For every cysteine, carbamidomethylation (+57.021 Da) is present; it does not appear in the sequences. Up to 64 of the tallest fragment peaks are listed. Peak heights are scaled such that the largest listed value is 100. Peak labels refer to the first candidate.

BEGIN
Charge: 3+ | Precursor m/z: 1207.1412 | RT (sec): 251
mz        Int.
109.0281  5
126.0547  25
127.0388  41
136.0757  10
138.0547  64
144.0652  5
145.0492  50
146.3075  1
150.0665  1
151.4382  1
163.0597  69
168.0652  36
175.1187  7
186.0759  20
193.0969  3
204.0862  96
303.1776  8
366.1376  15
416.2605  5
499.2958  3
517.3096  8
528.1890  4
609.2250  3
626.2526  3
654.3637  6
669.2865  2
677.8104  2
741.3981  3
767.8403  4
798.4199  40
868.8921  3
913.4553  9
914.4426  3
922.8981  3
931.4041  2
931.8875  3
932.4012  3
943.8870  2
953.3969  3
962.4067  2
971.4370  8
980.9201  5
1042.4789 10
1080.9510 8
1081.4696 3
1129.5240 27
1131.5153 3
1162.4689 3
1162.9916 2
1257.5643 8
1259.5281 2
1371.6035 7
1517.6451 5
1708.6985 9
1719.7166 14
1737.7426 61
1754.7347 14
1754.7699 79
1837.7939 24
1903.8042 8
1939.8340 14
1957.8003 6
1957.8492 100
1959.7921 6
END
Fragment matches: imm. Y = 136.08 | ox HexNAc fragment = 138.05 | ox HexNAc fragment = 144.07 | ox HexNAc-2H2O = 168.07 | y1 = 175.12 | ox HexNAc-H2O = 186.08 | a2 = 193.10 | ox HexNAc = 204.09 | y2 = 303.18 | ox HexHexNAc = 366.14 | y3 = 416.26 | y4-H2O = 499.30 | y4 = 517.31 | ox Hex2HexNAc = 528.19 | b5-NH3 = 609.23 | b5 = 626.25 | y5 = 654.36 | y12-NH3++ = 677.81 | y6 = 741.40 | y13++ = 767.84 | y7 = 798.42 | y8 = 913.46 | y9 = 1042.48 | Y2++ = 1080.95 | y10 = 1129.52 | y11 = 1257.56 | y12 = 1371.60 | y13-NH3 = 1517.65 | Y0 = 1754.77 | Y1 = 1957.85
Call: GYYN[Glycan:HexNAc2Hex9]QSEDGSHTLQR
Certainty: 0.90
Not ruled out: -
Theoretical neutral mass: 3618.3998 Da; Intensity explained: 60%; Measured neutral mass: 3618.402 Da

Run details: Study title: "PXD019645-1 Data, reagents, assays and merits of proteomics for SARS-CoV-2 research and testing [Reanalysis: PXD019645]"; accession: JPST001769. Protein digestion was performed with trypsin. Which instrument? Orbitrap Fusion Lumos.